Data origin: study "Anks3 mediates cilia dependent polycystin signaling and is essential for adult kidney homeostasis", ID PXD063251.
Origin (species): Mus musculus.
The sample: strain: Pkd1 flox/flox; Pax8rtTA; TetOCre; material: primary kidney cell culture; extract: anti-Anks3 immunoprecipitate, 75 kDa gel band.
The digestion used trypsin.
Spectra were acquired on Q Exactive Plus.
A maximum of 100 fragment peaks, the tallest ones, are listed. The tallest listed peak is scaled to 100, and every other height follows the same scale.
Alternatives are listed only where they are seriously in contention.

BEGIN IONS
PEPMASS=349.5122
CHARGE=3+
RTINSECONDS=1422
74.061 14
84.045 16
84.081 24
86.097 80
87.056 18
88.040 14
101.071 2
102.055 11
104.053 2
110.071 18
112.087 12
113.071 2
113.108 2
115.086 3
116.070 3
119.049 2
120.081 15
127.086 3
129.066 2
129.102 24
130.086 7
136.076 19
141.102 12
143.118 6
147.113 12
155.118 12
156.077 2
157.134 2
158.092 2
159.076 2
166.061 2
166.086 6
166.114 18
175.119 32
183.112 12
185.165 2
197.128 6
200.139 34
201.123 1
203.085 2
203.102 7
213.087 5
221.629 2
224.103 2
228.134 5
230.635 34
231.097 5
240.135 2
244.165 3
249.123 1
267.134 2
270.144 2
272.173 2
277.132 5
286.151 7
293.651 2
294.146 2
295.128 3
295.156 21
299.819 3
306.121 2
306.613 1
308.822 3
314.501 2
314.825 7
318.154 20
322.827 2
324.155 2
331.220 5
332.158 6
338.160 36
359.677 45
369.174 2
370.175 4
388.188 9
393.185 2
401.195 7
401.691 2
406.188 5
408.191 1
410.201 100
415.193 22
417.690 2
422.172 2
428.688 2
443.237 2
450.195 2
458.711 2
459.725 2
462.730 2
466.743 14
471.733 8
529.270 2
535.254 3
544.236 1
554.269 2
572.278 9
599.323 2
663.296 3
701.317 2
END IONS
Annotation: 74.061 (T immonium), 84.045 (E-H2O immonium), 86.097 (L/I immonium), 87.056 (a1), 102.055 (E immonium), 112.087 (R-NH3 immonium), 158.092 (y1-NH3), 166.114 (y2^2), 175.119 (y1), 200.139 (a2), 203.102 (internal-TE-CO), 213.087 (internal-TE-H2O), 221.629 (y3-H2O^2), 228.134 (b2), 230.635 (y3^2), 231.097 (internal-TE), 286.151 (y4-H2O^2), 295.156 (y4^2), 331.220 (y2), 359.677 (y5^2), 401.195 (y6-H2O^2), 401.691 (y6-NH3^2), 410.201 (y6^2), 415.193 (internal-EER), 443.237 (y3-NH3), 466.743 (y7^2), 544.236 (internal-EEER), 572.278 (y4-NH3), 701.317 (y5-NH3)
Potential peptides: {"NLTEEERR": 0.99}
Mods: none
Calculated monoisotopic mass: 1045.5152 Da
Precursor error: -0.4 ppm
Share of listed intensity explained: 58%
Backbone bonds with an ion: 7 of 7
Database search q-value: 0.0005
Order not fixed by the main ion series: none